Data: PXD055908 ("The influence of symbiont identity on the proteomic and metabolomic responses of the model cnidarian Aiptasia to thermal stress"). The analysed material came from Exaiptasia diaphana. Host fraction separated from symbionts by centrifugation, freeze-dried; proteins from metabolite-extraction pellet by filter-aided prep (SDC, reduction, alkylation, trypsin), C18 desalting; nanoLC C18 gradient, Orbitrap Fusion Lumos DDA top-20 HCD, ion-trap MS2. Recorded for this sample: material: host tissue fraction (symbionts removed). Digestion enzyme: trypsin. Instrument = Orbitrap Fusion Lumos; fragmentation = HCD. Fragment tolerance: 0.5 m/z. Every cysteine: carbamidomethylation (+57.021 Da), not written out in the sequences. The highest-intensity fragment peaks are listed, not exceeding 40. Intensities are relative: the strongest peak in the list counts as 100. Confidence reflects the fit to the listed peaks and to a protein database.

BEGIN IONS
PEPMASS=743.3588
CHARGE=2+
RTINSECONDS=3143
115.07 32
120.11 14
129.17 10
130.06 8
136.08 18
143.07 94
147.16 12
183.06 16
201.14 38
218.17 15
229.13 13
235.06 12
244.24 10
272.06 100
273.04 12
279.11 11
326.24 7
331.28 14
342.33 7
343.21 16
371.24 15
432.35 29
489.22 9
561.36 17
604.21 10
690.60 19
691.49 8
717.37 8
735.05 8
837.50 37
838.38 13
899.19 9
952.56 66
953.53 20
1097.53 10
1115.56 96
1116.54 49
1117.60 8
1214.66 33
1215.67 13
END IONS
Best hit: AAEVYDFEETLAK [0.99]
PTMs: none
Chemical formula: C67H100N14O24
Calculated mass: 1484.7035 Da
Share of listed intensity explained: 85%
Bond coverage: 11 of 12
Source protein: Endothelin-converting enzyme 1 (A0A913Y2U5)
Protein's organism: Exaiptasia diaphana
Measured neutral mass: 1484.703 Da
Ions assigned: 272.06 is b3 | 1115.56 is y9 | 143.07 is b2 | 952.56 is y8 | 1116.54 is y9 13C | 201.14 is y2-NH3 | 837.50 is y7 | 1214.66 is y10 | 115.07 is a2 | 432.35 is y4 | 953.53 is y8 13C | 690.60 is y6 | 136.08 is immonium Y | 561.36 is y5 | 343.21 is a4 | 371.24 is b4 | 218.17 is y2 | 120.11 is immonium F | 331.28 is y3 | 838.38 is y7 13C | 1215.67 is y10 13C | 147.16 is y1 | 244.24 is a3 | 1097.53 is y9-H2O | 129.17 is y1-H2O | 691.49 is y6 13C